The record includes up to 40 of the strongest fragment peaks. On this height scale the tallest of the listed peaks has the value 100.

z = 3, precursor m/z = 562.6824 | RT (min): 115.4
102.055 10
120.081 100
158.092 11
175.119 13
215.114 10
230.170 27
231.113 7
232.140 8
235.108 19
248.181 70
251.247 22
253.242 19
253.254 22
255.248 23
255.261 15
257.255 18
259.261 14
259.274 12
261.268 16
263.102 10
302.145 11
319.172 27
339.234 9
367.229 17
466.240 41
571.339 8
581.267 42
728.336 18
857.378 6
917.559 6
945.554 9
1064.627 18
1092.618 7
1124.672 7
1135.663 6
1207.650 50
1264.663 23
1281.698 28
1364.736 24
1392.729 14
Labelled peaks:
571.339  b4+
1064.627  b9-NH3+
230.170  whole tag
What it could be:
1) [TMT6plex]-AAQALAVNISAAK[TMT6plex]	0.60
2) [TMT6plex]-HK[TMT6plex]LHGPRIGGR	0.10
More than one peptide fits the precursor and some of the fragments.
Measured neutral mass: 1685.025 Da

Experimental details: Species of origin: Mytilus galloprovincialis. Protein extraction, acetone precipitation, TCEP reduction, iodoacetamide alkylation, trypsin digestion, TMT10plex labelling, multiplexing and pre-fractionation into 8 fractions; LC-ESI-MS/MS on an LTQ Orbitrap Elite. Experimental condition: material: oocytes; multiplexed conditions: seawater control, DMSO 1.5 M, ethylene glycol 1.5 M, each cryoprotectant with flash freezing or monitored slow freezing; fraction: 7. Proteins were cut into peptides with trypsin. Acquisition instrument: LTQ Orbitrap Elite.